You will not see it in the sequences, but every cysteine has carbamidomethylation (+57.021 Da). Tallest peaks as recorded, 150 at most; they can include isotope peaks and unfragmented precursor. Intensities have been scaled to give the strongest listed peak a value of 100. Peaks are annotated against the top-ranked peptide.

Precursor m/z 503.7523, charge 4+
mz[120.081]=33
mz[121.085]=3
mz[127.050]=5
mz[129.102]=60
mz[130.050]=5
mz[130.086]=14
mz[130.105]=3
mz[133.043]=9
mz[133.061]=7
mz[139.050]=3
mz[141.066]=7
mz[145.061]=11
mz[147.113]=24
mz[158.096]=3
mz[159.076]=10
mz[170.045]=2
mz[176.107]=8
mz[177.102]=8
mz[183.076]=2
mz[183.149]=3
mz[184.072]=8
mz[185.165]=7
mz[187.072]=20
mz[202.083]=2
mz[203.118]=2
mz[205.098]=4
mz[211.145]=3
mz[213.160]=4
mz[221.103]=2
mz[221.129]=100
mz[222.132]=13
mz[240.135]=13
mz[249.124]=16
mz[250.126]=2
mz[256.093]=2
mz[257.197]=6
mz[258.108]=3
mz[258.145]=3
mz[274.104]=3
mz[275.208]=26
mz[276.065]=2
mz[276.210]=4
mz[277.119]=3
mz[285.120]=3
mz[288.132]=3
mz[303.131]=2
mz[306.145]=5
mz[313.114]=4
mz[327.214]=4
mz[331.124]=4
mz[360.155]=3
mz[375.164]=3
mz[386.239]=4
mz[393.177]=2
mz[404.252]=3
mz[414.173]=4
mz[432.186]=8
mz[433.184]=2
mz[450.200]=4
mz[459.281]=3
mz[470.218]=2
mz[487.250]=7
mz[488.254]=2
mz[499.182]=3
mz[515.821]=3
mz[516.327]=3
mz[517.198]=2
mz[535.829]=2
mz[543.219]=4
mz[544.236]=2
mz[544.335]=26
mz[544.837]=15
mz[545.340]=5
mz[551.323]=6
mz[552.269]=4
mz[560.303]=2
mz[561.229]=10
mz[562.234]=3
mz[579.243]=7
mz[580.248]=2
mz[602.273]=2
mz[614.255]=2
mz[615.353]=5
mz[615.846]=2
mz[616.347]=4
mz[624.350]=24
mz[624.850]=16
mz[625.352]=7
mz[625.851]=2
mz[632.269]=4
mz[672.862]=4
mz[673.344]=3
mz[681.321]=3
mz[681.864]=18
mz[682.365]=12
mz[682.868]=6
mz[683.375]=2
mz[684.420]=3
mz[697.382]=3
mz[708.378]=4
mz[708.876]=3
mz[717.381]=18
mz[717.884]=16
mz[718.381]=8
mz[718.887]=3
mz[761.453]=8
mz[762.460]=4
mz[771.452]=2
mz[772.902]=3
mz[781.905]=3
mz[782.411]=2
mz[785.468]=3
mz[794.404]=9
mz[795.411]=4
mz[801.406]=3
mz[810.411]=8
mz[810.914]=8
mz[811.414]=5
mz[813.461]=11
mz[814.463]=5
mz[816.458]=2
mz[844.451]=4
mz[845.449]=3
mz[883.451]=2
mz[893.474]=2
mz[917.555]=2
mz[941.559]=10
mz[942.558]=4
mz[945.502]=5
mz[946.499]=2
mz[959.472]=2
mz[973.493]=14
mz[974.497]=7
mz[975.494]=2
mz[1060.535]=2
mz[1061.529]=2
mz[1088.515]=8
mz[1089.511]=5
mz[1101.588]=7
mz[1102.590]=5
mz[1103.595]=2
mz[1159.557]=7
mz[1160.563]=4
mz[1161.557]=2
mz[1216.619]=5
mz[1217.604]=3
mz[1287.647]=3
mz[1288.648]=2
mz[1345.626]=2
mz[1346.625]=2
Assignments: 221.13 -> a(2); 129.10 -> y(1)-H2O; 120.08 -> imm F; 275.21 -> y(2); 544.34 -> y(9)²⁺; 624.35 -> y(10)²⁺; 147.11 -> y(1); 187.07 -> int(GE); 681.86 -> y(11)²⁺; 717.38 -> y(12)²⁺; 624.85 -> y(10)²⁺ 13C; 249.12 -> b(2); 717.88 -> y(12)²⁺ 13C; 544.84 -> y(9)²⁺ 13C; 130.09 -> y(1)-NH3; 222.13 -> a(2) 13C; 240.14 -> int(EK-H2O); 682.37 -> y(11)²⁺ 13C; 145.06 -> int(GS); 561.23 -> b(6)-H2O; 159.08 -> int(GE-CO); 133.04 -> imm C(cam); 177.10 -> int(FG-CO); 810.91 -> y(14)²⁺ 13C; 184.07 -> int(GSG-H2O); 432.19 -> b(5)-H2O; 810.41 -> y(14)²⁺; 761.45 -> y(6); 718.38 -> y(12)²⁺ 13C2; 579.24 -> b(6); 625.35 -> y(10)²⁺ 13C2; 682.87 -> y(11)²⁺ 13C2; 257.20 -> y(2)-H2O; 551.32 -> y(4); 811.41 -> y(14)²⁺ 13C2; 306.15 -> b(3); 545.34 -> y(9)²⁺ 13C2; 127.05 -> int(GS-H2O); 615.35 -> int(PLFEK); 386.24 -> y(3)-H2O; 762.46 -> y(6) 13C; 331.12 -> int(GSGE); 450.20 -> b(5); 632.27 -> b(7)-H2O; 708.38 -> y(12)-H2O²⁺; 327.21 -> int(GLR); 205.10 -> int(FG); 672.86 -> y(11)-H2O²⁺; 276.21 -> y(2) 13C; 130.11 -> y(1)-H2O 13C; 718.89 -> y(12)²⁺ 13C3; 258.11 -> int(GEA); 781.91 -> y(13)²⁺; 183.15 -> int(PL-CO); 274.10 -> int(SGE); 375.16 -> b(4)-H2O; 673.34 -> y(11)-NH3²⁺; 404.25 -> y(3); 562.23 -> b(6)-H2O 13C; 459.28 -> y(7)²⁺; 277.12 -> int(FE); 258.15 -> int(EK); 121.09 -> imm F 13C; 288.13 -> b(3)-H2O; 515.82 -> y(8)²⁺; 211.15 -> int(PL); 772.90 -> y(13)-H2O²⁺; 801.41 -> y(14)-H2O²⁺; 708.88 -> y(12)-H2O²⁺ 13C; 393.18 -> b(4); 276.07 -> int(DC); 625.85 -> y(10)²⁺ 13C3; 580.25 -> b(6) 13C; 256.09 -> int(SGE-H2O); 683.38 -> y(11)²⁺ 13C3; 250.13 -> b(2) 13C; 202.08 -> int(GSG); 917.56 -> y(7); 782.41 -> y(13)²⁺ 13C
Interpretation: TFGSGEADCGLRPLFEKK - 0.99
Explained intensity: 72%; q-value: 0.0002; Organism: Homo sapiens; Stretches of unproven order: T1-F2, P13-L14

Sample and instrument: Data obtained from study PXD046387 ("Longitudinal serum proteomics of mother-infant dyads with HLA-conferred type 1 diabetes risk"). The sample was prepared from Homo sapiens. The sample: material: serum; clinical group: HLA-conferred type 1 diabetes risk; time: time of delivery. The protease here was trypsin. Mass spectrometer Q Exactive HF, fragmentation HCD.